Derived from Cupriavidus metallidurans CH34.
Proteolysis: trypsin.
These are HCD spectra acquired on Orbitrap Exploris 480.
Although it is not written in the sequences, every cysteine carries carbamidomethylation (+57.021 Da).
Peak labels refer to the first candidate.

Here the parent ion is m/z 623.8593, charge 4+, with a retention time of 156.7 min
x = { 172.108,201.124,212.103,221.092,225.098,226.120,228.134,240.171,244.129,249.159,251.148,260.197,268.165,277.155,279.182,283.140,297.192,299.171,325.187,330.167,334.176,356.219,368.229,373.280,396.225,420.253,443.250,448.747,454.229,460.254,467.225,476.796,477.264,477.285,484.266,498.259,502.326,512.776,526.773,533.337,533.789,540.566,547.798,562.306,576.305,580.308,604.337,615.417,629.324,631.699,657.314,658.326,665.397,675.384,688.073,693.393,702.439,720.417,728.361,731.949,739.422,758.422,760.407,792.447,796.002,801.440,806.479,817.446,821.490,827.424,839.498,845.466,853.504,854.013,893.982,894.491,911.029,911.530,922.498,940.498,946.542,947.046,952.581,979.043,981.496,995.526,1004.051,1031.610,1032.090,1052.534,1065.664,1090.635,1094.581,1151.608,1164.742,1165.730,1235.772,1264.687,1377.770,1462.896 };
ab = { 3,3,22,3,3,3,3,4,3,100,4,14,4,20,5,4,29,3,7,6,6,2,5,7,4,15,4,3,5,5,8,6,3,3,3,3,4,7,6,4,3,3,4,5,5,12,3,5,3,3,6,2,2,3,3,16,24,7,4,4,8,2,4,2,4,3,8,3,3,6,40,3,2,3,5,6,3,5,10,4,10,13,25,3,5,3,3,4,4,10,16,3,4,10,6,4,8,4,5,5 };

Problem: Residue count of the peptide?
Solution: Residue count: 24.

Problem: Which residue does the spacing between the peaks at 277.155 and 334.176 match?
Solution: The match is glycine (G): gap 57.021, residue mass 57.021.

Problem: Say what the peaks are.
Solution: 260.197 (y2) | 373.280 (y3) | 502.326 (y4) | 702.439 (y6) | 839.498 (y7) | 420.253 (y7²⁺) | 952.581 (y8) | 476.796 (y8²⁺) | 1065.664 (y9) | 533.337 (y9²⁺) | 1164.742 (y10) | 1235.772 (y11) | 1462.896 (y14) | 731.949 (y14²⁺) | 796.002 (y15²⁺) | 853.504 (y16²⁺) | 911.029 (y17²⁺) | 946.542 (y18²⁺) | 1031.610 (y20²⁺) | 688.073 (y20³⁺) | 720.417 (y21³⁺) | 540.566 (y21⁴⁺) | 739.422 (y22³⁺) | 277.155 (b2) | 334.176 (b3) | 629.324 (b13²⁺) | 821.490 (y7-H2O) | 249.159 (a2) | 201.124 (internal SL) | 212.103 (internal GPG) | 221.092 (internal YG) | 225.098 (internal HS) | 228.134 (internal GGI) | 244.129 (internal DK) | 251.148 (internal LH) | 268.165 (internal PGI) | 299.171 (internal GGIA) | 325.187 (internal GPGI) | 330.167 (internal SLE) | 356.219 (internal LEI) | 443.250 (internal SLEI) | 454.229 (internal PGIAD) | 467.225 (internal HSLE) | 854.013 (y16²⁺ isotope) | 911.530 (y17²⁺ isotope) | 947.046 (y18²⁺ isotope)

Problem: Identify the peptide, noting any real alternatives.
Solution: LYGPGIADDKGGIAVILHSLEILK (99%)